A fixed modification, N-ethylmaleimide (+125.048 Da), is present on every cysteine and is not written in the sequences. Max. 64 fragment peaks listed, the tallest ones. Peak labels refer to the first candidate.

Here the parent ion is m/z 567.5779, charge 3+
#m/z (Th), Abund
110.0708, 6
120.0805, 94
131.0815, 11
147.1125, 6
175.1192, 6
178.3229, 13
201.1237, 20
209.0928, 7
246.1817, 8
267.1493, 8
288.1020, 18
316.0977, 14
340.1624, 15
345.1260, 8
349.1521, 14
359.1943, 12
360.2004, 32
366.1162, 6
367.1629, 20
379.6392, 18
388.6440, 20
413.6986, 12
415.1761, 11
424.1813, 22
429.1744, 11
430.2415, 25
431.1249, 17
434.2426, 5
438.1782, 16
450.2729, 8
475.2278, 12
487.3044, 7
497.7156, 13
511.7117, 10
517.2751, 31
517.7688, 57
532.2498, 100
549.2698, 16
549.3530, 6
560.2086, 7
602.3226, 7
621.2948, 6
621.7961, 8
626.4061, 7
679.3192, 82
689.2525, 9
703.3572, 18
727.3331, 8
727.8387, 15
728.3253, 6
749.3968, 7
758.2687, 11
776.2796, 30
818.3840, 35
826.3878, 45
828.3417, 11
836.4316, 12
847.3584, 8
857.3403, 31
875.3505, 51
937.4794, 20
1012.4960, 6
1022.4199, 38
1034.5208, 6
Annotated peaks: 110.07 H immonium; 120.08 F immonium; 175.12 y1; 340.16 y6^2+; 345.13 b5^2+; 360.20 y3; 379.64 b6-H2O^2+; 388.64 b6^2+; 413.70 y7^2+; 429.17 b7-H2O^2+; 438.18 b7^2+; 475.23 y4; 511.71 b8^2+; 532.25 y5; 560.21 b4; 679.32 y6; 689.25 b5; 727.84 y13-H2O^2+; 728.33 y13-NH3^2+; 758.27 b6-H2O; 776.28 b6; 826.39 y7; 847.36 a7; 857.34 b7-H2O; 875.35 b7; 1012.50 y9; 1022.42 b8
Rank 1: CGHHESVFFGDQGR
ID confidence: 99%
Modified residues: only the fixed ones
Theoretical neutral mass: 1699.7161 Da
Mass error: -2.5 ppm
Intensity explained: 57%
Bond coverage: 9 of 13
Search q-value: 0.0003
Neutral mass: 1699.712 Da

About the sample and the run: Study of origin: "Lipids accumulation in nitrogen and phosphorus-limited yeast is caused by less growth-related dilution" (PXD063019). Species listed for the study: Yarrowia lipolytica and Rhodotorula toruloides. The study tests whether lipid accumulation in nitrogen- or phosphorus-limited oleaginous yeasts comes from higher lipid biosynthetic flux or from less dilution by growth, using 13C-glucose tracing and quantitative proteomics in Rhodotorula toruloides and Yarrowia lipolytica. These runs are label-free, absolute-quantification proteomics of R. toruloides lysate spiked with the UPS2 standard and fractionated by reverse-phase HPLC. Sample conditions: strain: IFO0880; material: cells; method: label-free data-dependent acquisition, Orbitrap Fusion Lumos. Cleavage enzyme: trypsin. Fragmentation used: HCD.